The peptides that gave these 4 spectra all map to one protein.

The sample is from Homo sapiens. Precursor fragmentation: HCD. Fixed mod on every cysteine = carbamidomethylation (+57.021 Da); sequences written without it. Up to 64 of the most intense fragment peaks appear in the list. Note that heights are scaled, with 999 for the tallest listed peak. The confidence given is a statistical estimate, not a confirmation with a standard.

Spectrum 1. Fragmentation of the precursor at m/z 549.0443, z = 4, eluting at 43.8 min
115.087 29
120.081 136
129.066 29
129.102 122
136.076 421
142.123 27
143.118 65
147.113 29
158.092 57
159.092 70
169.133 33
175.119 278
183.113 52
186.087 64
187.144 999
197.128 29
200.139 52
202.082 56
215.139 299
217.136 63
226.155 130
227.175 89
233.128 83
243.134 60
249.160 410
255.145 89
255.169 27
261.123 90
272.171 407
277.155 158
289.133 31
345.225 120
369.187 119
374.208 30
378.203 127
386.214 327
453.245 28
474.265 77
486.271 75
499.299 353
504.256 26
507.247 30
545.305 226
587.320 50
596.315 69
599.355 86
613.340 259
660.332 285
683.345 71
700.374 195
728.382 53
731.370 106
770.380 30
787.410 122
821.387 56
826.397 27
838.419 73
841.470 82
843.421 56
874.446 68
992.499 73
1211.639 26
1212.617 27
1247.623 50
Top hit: TLYLETPKPYISSSNLNPR (confidence 99%)
Fragment assignments:
136.076: immonium Y
158.092: y1-NH3
175.119: y1
187.144: a2
197.128: b2-H2O
202.082: internal-SN
215.139: b2
226.155: internal-PK
233.128: internal-PY-CO
243.134: internal-LE
249.160: internal-LY-CO
255.145: y2-NH3
261.123: internal-PY
272.171: y2
277.155: internal-LY
369.187: y3-NH3
374.208: internal-PYI
378.203: b3
386.214: y3
486.271: internal-PKPY
499.299: y4
507.247: internal-YLET
596.315: y5-NH3
599.355: internal-PKPYI
613.340: y5
683.345: y6-NH3
700.374: y6
728.382: y13-NH3²⁺
770.380: y7-NH3
787.410: y7
843.421: y15-NH3²⁺

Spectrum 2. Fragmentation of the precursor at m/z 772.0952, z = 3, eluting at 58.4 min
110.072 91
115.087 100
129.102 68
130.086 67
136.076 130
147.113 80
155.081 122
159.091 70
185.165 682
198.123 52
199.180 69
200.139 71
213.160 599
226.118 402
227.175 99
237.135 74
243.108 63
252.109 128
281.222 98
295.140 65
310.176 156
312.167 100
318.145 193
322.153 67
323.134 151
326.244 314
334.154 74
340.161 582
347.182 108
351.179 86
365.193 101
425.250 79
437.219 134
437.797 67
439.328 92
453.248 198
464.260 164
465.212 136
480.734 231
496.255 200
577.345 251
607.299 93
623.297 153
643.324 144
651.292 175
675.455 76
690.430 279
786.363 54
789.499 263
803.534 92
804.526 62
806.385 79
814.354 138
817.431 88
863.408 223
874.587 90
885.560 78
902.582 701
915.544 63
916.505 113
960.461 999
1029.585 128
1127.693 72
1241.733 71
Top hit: VLLLVHNLPQNLPGYFWYK (confidence 99%)
Fragment assignments:
110.072: immonium H
129.102: y1-H2O
130.086: y1-NH3
136.076: immonium Y
147.113: y1
155.081: internal-PG
159.091: immonium W
185.165: a2
198.123: internal-PQ-CO
199.180: internal-LL-CO
213.160: b2
226.118: internal-PQ
227.175: internal-LL
237.135: internal-VH
243.108: internal-QN
252.109: internal-HN
310.176: y2
318.145: internal-PGY
326.244: b3
334.154: internal-FW
340.161: internal-PQN
351.179: internal-VHN
365.193: internal-HNL
439.328: b4
453.248: internal-NLPQ
464.260: internal-LVHN
465.212: internal-PGYF
480.734: y7²⁺
496.255: y3
643.324: y4
651.292: internal-PGYFW
675.455: b6
789.499: b7
806.385: y5
814.354: internal-PGYFWY
863.408: y6
874.587: a8
885.560: b8-NH3
902.582: b8
960.461: y7
1127.693: b10
1241.733: b11

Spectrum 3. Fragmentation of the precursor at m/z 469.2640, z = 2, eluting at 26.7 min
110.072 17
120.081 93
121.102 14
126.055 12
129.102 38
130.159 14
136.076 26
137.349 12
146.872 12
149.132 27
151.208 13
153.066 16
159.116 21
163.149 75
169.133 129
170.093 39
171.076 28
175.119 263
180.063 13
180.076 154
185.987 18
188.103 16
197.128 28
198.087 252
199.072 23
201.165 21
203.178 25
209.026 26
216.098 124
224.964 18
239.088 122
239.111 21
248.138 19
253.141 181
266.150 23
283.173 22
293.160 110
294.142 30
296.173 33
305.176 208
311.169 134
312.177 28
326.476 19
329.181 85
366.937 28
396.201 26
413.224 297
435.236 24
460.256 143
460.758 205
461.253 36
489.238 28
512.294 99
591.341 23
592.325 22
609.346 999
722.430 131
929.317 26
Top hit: QSLPVTHR (confidence 99%)
Fragment assignments:
110.072: immonium H
169.133: internal-PV-CO
175.119: y1
188.103: a2
197.128: internal-PV
198.087: b2-H2O
199.072: b2-NH3
216.098: b2
248.138: y4-NH3²⁺
296.173: y5-H2O²⁺
305.176: y5²⁺
311.169: b3-H2O
312.177: y2
329.181: b3
396.201: y3-NH3
413.224: y3
435.236: internal-PVTH
460.256: parent-H2O²⁺
512.294: y4
591.341: y5-H2O
592.325: y5-NH3
609.346: y5
722.430: y6

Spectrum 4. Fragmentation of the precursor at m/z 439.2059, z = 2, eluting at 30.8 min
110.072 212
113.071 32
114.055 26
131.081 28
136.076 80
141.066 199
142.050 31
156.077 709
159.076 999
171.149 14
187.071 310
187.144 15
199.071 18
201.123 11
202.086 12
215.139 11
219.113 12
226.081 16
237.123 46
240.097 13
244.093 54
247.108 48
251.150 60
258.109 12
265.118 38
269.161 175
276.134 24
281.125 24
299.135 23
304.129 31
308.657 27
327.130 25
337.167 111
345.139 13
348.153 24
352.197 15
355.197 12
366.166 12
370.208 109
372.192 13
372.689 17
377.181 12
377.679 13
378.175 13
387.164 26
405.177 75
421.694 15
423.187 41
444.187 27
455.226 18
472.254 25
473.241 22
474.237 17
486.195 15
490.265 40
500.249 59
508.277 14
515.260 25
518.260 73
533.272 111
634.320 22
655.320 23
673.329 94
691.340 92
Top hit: DAGTYTLH (confidence 99%)
Fragment assignments:
110.072: immonium H
136.076: immonium Y
156.077: y1
159.076: a2
187.071: b2
187.144: internal-TL-CO
215.139: internal-TL
226.081: b3-H2O
237.123: internal-TY-CO
244.093: b3
247.108: internal-TY-H2O
251.150: y2-H2O
265.118: internal-TY
269.161: y2
308.657: y5-H2O²⁺
327.130: b4-H2O
337.167: y6-H2O²⁺
345.139: b4
348.153: internal-TYT-H2O
352.197: y3-H2O
366.166: internal-TYT
370.208: y3
372.689: y7-H2O²⁺
423.187: internal-GTYT
515.260: y4-H2O
533.272: y4
634.320: y5
673.329: y6-H2O
691.340: y6

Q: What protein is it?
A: Pregnancy-specific beta-1-glycoprotein 9 (PSG9, Q00887).

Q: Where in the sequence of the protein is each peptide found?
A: VLLLVHNLPQNLPGYFWYK (51-69), DAGTYTLH (116-123), TLYLETPKPYISSSNLNPR (141-159), QSLPVTHR (185-192).

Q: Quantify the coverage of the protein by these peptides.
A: 13%, that is 54 of 426 residues.